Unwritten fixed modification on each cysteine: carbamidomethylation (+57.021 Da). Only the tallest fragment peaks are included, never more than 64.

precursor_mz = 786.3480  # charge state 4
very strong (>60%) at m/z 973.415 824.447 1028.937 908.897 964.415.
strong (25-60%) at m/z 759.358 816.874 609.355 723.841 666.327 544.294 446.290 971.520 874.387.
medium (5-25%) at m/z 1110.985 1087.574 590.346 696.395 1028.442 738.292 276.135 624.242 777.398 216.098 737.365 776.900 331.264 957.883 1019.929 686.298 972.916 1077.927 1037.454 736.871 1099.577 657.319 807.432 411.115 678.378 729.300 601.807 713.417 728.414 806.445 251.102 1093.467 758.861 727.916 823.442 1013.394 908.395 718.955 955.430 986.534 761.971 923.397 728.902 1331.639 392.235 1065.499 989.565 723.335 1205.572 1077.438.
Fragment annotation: 216.098 = internal-SQ | 251.102 = internal-YS | 276.135 = internal-QF | 331.264 = b3 | 446.290 = b4 | 544.294 = y10(2+) | 590.346 = y6 | 601.807 = y11(2+) | 609.355 = b5 | 657.319 = y12-H2O(2+) | 666.327 = y12(2+) | 678.378 = b6-H2O | 696.395 = b6 | 723.841 = y13(2+) | 759.358 = y14(2+) | 806.445 = b7-H2O | 816.874 = y15(2+) | 824.447 = b7 | 874.387 = y16(2+) | 908.897 = y17-H3PO4(2+) | 957.883 = y17(2+) | 971.520 = b8 | 973.415 = y18-H3PO4(2+) | 1013.394 = y18-H2O(2+) | 1037.454 = y19-H3PO4(2+) | 1077.438 = y19-H2O(2+) | 1077.927 = y19-NH3(2+) | 1087.574 = y10 | 1099.577 = b9 | 1110.985 = y20-H3PO4(2+) | 1331.639 = y12
Likeliest peptide: K(+4)VVDYSQFQES(ph)DDADEDYGR(+6)DSGPPTK(+4), probability 99%
Elemental formula: C123[13C]6H183[2H]8N34O55P; Monoisotopic mass: 3141.3635 Da; Mass error: -0.2 ppm; Share of listed intensity explained: 63%; Bonds covered: 16 of 26; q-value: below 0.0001; Organism: Homo sapiens; Order not fixed by the main ion series: K1-V3, Y18-D21, S22-K27

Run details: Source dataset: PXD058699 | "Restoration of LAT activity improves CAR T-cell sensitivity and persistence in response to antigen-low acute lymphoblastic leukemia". This one is from Homo sapiens. Recorded for this sample: strain: Jurkat (CD22BBz CAR clone) co-incubated with NALM6; material: cells; time: 15 min co-incubation; extract: phosphopeptides (TiO2 and Fe-NTA enrichment); fraction: high pH fraction 5. Peptides were generated by digestion with trypsin. The instrument in this experiment was Q Exactive HF-X; ions were fragmented by HCD.